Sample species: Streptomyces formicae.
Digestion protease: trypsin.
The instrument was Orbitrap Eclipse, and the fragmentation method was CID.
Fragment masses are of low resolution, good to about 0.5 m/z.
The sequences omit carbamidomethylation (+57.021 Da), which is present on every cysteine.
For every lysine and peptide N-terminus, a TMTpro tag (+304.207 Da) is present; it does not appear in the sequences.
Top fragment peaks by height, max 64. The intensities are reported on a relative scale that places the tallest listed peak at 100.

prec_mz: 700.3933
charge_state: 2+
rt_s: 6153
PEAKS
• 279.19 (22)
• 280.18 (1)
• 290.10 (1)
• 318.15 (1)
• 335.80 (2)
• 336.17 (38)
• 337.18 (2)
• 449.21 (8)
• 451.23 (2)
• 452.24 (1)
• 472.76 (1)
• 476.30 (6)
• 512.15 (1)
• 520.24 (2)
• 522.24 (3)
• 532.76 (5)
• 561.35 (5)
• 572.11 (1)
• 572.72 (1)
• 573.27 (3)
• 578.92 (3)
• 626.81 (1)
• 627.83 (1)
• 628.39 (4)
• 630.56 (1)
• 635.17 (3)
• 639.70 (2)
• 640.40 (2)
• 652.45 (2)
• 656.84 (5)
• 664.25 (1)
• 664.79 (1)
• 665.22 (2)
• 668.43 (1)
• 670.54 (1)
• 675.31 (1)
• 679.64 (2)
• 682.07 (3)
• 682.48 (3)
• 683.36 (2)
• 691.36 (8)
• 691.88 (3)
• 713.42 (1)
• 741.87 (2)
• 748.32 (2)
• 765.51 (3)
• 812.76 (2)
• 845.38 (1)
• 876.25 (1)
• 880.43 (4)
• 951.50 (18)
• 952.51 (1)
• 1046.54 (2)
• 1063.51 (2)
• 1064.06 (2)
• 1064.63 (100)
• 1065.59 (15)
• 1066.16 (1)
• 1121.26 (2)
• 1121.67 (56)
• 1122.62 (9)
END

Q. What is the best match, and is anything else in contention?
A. FTVLDAIGPY
Probability correct: 99%

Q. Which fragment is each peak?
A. 279.19 y2, 336.17 y3, 449.21 y4, 635.17 y6, 691.36 parent-18^2, 765.51 b4, 880.43 b5, 951.50 b6, 952.51 b6 isotope, 1064.63 b7, 1065.59 b7 isotope, 1121.67 b8, 1122.62 b8 isotope

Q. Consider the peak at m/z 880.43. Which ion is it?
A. The peak at m/z 880.43 belongs to b5, i.e. the first 5 residues (FTVLD), charge 1+.

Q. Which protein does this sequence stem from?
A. ThiJ/PfpI family protein (KY5_7117, A0A291QL09), residues 11 to 20.

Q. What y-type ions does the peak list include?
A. y2, y3, y4 and y6.

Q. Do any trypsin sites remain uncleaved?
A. Missed sites: 0.